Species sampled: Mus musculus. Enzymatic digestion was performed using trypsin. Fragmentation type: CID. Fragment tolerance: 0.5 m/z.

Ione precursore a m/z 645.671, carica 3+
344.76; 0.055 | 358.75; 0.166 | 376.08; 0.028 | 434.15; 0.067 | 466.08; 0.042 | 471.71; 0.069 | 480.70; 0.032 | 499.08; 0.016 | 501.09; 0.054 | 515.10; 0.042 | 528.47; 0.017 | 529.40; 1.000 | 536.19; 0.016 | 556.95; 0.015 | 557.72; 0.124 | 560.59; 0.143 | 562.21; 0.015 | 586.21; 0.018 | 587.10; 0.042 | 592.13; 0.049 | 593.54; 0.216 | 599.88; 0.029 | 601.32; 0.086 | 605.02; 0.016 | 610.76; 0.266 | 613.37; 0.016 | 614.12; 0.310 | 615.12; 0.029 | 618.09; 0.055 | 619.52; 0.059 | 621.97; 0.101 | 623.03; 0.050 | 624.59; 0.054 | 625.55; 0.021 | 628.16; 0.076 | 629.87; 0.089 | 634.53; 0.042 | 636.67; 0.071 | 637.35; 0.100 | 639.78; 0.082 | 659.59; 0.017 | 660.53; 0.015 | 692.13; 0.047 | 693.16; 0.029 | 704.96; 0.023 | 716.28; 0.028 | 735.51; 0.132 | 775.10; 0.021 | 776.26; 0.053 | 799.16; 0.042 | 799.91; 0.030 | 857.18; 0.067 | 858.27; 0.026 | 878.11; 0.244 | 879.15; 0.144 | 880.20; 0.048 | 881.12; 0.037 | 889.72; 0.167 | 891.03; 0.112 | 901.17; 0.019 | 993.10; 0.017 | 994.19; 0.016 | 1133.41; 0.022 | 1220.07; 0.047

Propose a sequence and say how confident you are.
[TMT6plex]-K[TMT6plex]EPEDWPEQYR
Conf.: 99%

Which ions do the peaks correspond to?
358.75: b2^2+, 529.40: b5^2+, 601.32: y9-H2O^2+, 610.76: y9^2+, 639.78: precursor-H2O^3+, 735.51: b8^2+